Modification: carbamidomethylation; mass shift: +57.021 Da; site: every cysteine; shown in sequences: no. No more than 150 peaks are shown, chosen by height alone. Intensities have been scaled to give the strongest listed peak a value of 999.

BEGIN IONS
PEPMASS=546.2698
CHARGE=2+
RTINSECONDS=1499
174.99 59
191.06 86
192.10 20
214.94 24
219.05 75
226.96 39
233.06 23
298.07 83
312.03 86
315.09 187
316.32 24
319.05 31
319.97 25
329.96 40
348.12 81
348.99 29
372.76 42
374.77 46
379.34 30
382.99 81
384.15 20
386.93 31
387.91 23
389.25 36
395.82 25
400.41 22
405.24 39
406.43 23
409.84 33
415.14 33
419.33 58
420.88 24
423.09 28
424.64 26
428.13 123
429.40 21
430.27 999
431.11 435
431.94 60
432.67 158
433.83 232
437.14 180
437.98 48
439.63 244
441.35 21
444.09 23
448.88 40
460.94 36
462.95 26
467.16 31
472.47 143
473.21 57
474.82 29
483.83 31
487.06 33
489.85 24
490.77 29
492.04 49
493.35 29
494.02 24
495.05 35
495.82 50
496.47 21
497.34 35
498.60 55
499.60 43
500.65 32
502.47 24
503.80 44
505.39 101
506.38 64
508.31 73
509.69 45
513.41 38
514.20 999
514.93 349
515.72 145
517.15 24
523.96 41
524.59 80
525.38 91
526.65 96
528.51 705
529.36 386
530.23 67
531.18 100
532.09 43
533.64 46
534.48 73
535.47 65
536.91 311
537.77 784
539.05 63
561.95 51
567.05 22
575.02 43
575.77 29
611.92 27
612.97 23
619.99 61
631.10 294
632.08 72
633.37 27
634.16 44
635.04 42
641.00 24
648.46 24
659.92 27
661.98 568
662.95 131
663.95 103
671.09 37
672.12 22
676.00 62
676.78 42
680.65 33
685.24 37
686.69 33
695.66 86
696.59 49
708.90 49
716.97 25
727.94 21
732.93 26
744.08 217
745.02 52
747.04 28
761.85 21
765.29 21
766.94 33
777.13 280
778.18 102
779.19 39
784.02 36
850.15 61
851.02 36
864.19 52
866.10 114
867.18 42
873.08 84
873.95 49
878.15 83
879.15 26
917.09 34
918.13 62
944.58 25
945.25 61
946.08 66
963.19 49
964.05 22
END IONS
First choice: FAELTM[Oxidation]AHR
Estimated probability: 99%
Monoisotopic mass: 1090.5230 Da
Error: +1.9 ppm
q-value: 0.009
Neutral mass: 1090.525 Da
Residues whose order the peaks leave open: F1-A2, T5-M6, H8-R9
Assignments: precursor-H2O 2+ 536.91 | y5 631.10 | y7 2+ 437.14 | a2 191.06 | y2 312.03 | y3 382.99 | b3 348.12 | b2 219.05 | y5 isotope 632.08 | y3 isotope 384.15

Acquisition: Digestion was done with trypsin. Fragmentation was carried out by CID. Fragments were measured at unit resolution, so match them within 0.5 m/z.